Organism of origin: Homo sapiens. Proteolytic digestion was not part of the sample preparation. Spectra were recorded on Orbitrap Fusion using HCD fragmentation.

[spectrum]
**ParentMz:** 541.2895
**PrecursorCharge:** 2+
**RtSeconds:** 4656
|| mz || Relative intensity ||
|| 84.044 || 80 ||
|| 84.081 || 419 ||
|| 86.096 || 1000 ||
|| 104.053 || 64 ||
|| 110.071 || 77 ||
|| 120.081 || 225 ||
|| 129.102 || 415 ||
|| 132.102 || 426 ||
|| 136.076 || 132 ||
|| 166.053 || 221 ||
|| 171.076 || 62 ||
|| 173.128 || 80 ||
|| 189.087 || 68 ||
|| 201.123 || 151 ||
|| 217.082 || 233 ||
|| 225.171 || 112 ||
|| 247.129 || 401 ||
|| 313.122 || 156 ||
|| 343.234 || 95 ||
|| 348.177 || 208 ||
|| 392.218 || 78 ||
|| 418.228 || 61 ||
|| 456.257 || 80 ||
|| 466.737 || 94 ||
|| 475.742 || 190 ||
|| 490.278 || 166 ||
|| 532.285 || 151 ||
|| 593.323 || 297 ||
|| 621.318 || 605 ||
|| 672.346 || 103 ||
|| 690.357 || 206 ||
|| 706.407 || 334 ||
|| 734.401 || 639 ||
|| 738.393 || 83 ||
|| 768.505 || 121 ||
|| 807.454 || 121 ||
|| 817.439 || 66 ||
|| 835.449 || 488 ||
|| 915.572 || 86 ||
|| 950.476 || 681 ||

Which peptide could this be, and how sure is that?
RLYGMITDL (confident)

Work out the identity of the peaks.
- 86.096: immonium L/I
- 104.053: immonium M
- 132.102: y1
- 136.076: immonium Y
- 189.087: int(TD-CO)
- 217.082: int(TD)
- 247.129: y2
- 348.177: y3
- 418.228: b7++
- 466.737: b8-H2O++
- 475.742: b8++
- 490.278: b4
- 532.285: parent-H2O++
- 593.323: a5
- 621.318: b5
- 706.407: a6
- 734.401: b6
- 807.454: a7
- 817.439: b7-H2O
- 835.449: b7
- 950.476: b8